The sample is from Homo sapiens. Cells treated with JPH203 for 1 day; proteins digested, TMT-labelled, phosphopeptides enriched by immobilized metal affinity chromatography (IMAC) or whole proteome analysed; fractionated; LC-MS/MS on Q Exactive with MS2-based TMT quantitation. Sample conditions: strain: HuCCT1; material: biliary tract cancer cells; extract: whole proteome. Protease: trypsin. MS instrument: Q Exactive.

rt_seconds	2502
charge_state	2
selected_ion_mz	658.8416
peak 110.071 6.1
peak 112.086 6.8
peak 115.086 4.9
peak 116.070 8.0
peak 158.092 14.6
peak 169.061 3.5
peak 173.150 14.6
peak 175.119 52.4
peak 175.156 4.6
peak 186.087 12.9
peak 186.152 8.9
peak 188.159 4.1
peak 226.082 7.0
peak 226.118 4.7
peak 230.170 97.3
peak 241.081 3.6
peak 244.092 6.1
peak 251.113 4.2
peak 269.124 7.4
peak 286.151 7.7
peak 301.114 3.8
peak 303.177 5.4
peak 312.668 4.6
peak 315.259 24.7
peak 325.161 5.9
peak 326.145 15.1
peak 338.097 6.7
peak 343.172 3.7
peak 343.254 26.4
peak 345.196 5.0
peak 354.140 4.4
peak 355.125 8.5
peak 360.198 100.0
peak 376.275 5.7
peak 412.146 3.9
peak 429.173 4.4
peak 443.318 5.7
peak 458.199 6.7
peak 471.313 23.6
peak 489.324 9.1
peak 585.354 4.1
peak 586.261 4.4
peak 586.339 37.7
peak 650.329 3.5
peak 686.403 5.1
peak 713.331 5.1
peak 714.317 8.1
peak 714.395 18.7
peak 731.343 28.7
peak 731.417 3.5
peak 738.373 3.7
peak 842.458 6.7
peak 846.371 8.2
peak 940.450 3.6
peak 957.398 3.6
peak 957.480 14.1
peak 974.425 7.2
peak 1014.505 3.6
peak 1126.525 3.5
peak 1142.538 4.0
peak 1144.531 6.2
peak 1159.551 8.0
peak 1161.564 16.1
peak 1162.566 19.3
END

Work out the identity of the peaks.
y1 +R	175.119
y2 +Q	303.177
y3 +G	360.198
y6 +QQN[+0.9840]	731.343
y7 +N[+0.9840]	846.371
y8 +Q	974.425
b1 +[+229.1629]-L	343.254
b2 +Q	471.313
b3 +N[+0.9840]	586.339
b4 +Q	714.395
b5 +Q	842.458
b6 +N[+0.9840]	957.480
b7 +G	1014.505
y1-17	158.092
y2-17	286.151
y3-17	343.172
y4-17	458.199
y5-17	586.261
y6-17	714.317
y8-17	957.398
b6-17	940.450
a1	315.259
a2	443.318
a4	686.403
precursor-17^2+	650.329
internal-GQ	186.087
internal-QN[+0.9840]	244.092
internal-QN[+0.9840]G	301.114
internal-QQN[+0.9840]G	429.173
immonium R-17	112.086
cleaved tag	230.170

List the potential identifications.
#1 [+229.1629]-LQN[+0.9840]QQN[+0.9840]GQR: 0.99

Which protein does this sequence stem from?
Mitochondrial glutamate carrier 1 (SLC25A22, Q9H936), residues 36 to 44.